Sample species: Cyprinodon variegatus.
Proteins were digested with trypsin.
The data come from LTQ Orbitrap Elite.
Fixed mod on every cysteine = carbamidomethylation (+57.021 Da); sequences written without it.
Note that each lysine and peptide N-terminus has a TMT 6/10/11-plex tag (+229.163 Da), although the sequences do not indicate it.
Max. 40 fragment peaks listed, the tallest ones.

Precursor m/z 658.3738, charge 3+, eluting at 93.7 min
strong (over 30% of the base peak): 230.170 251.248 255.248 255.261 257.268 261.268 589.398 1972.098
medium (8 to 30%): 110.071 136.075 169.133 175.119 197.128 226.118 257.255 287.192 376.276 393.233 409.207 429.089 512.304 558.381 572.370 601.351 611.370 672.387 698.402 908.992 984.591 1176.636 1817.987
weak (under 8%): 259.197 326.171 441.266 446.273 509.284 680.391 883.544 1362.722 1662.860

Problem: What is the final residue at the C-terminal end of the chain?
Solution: R = arginine.

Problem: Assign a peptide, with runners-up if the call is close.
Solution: GPGAVSVTELEDGKR (0.99)

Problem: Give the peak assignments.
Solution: 175.12 y1 | 226.12 internal PGA | 230.17 cleaved tag | 259.20 a1 | 287.19 b1 | 441.27 b3 | 512.30 b4 | 572.37 y3-NH3 | 589.40 y3 | 611.37 b5 | 680.39 b6-H2O | 698.40 b6 | 1176.64 y8